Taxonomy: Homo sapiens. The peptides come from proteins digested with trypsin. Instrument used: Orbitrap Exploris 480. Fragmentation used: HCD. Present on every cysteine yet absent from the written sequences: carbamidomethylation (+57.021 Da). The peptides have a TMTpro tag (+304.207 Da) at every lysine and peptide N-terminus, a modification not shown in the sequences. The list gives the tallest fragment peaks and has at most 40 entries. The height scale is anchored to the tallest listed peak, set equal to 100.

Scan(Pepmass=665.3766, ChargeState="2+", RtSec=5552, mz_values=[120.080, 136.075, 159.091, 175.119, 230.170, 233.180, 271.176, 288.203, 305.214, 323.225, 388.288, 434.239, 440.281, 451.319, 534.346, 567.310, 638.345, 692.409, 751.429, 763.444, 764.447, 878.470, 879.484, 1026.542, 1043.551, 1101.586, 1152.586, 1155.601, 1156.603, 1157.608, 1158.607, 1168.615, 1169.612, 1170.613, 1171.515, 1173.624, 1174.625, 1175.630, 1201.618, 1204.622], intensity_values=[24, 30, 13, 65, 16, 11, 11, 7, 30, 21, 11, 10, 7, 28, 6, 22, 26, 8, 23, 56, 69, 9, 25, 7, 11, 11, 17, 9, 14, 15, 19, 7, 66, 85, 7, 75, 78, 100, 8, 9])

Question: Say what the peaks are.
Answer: 175.119 [y1], 288.203 [y2], 692.409 [y5], 763.444 [y6], 878.470 [y7], 567.310 [b2], 638.345 [b3], 751.429 [b4], 879.484 [b5], 271.176 [y2-NH3], 434.239 [y3-NH3], 120.080 [F immonium], 136.075 [Y immonium], 305.214 [intact tag]

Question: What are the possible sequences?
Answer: FN[Deamidated]ALQYLR (99%)

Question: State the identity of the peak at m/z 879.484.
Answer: m/z 879.484, ion b5, the first 5 residues (FNALQ), charge 1+.

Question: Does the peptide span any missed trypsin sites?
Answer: No missed cleavages.